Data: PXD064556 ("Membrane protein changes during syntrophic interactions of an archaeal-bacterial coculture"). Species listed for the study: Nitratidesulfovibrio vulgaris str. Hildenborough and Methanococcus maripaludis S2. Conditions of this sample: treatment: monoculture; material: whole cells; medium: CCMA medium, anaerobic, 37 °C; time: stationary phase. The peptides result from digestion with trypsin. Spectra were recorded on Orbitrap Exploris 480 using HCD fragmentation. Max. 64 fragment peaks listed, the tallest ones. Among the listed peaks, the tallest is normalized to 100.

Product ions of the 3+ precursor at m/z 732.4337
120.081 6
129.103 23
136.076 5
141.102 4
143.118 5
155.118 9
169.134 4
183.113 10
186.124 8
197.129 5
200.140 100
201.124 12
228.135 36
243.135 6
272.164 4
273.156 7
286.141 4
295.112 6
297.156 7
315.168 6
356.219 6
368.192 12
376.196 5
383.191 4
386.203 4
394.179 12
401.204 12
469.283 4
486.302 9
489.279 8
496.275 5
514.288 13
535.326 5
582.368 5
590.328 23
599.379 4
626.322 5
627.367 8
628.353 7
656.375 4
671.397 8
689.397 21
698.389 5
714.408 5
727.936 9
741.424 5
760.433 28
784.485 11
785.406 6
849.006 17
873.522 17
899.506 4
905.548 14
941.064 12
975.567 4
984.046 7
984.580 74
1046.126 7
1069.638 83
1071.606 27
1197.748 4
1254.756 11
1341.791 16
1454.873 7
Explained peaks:
| m/z | ion |
|---|---|
| 376.196 | y3 +NSR |
| 489.279 | y4 +L |
| 590.328 | y5 +T |
| 689.397 | y6 +V |
| 760.433 | y7 +A |
| 873.522 | y8 +I |
| 1069.638 | y10 +PV |
| 535.326 | y10 2+ |
| 1197.748 | y11 +K |
| 599.379 | y11 2+ |
| 1254.756 | y12 +G |
| 1341.791 | y13 +S |
| 671.397 | y13 2+ |
| 1454.873 | y14 +L |
| 727.936 | y14 2+ |
| 784.485 | y15 2+ +L |
| 849.006 | y16 2+ +E |
| 905.548 | y17 2+ +I |
| 941.064 | y18 2+ +A |
| 984.580 | y19 2+ +S |
| 228.135 | b2 +NI |
| 315.168 | b3 +S |
| 386.203 | b4 +A |
| 741.424 | b7 +IEL |
| 975.567 | y19-H2O 2+ |
| 297.156 | b3-H2O |
| 368.192 | b4-H2O |
| 200.140 | a2 |
| 169.134 | PV-CO internal |
| 183.113 | IS-H2O internal |
| 186.124 | GK internal |
| 197.129 | PV internal |
| 201.124 | IS internal |
| 243.135 | IE internal |
| 273.156 | SGK internal |
| 356.219 | IEL internal |
| 401.204 | SAIE internal |
ID: NISAIELLSGKPVIAVTLNSR (firm)
Modified residues: none | Calculated monoisotopic mass: 2194.2685 Da | Mass error: +4.9 ppm | Explained intensity: 76% | Bond coverage: 16 of 20 | Measured neutral mass: 2194.279 Da | Order taken from the database: N1-I2, P12-V13, N19-R21